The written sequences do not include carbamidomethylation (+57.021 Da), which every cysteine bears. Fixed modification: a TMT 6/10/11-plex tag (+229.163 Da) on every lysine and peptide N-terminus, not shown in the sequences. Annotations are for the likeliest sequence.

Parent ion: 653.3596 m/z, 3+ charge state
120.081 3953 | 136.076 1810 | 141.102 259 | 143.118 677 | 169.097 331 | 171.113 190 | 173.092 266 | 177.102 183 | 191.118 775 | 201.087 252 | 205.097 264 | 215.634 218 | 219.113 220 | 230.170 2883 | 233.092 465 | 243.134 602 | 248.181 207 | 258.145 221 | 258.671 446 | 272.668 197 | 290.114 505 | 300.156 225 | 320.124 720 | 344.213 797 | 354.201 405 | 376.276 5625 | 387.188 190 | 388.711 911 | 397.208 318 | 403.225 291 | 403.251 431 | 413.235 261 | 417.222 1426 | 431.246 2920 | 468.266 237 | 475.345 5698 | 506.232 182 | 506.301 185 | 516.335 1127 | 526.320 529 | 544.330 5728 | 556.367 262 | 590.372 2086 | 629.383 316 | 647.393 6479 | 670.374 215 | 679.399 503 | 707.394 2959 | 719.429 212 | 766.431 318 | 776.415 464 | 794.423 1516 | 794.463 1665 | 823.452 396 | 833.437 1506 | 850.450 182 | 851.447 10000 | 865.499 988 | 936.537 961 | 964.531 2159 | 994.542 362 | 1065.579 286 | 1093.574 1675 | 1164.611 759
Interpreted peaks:
  120.081 immonium F
  136.076 immonium Y
  143.118 internal GL-CO
  171.113 internal GL
  173.092 internal EA-CO
  177.102 internal FG-CO
  191.118 internal AF-CO
  201.087 internal EA
  205.097 internal FG
  219.113 internal AF
  230.170 whole tag
  243.134 internal LE
  258.145 internal SGL
  300.156 internal GLE
  320.124 internal FGD
  344.213 b1
  376.276 y1
  387.188 internal SGLE
  403.251 a2
  413.235 b2-H2O
  431.246 b2
  475.345 y2
  516.335 a3
  526.320 b3-H2O
  544.330 b3
  590.372 y3
  629.383 y4-H2O
  647.393 y4
  679.399 a4
  707.394 b4
  766.431 a5
  776.415 b5-H2O
  794.423 b5
  794.463 y5
  823.452 a6
  833.437 b6-H2O
  851.447 b6
  865.499 y6
  936.537 a7
  964.531 b7
  994.542 y7
  1065.579 a8
  1093.574 b8
  1164.611 b9
Leading candidate: NSIYSGLEAFGDVK
Confidence: near certain
Alternatives: n/a
Mods: only the fixed ones
Formula: C83[13C]8H142N18[15N]2O27
Calculated monoisotopic mass: 1957.0562 Da
Error: +0.4 ppm
Explained intensity: 91%
Bonds covered: 13 of 13
Species: Rattus norvegicus
Measured neutral mass: 1957.057 Da

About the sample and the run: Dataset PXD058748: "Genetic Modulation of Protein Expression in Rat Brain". The sample was sourced from Rattus norvegicus. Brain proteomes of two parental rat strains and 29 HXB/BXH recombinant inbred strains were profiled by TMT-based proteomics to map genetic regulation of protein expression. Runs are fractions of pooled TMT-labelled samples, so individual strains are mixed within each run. The sample: material: whole brain. Protease for the digest: trypsin. Spectra were recorded on Orbitrap Fusion using HCD fragmentation.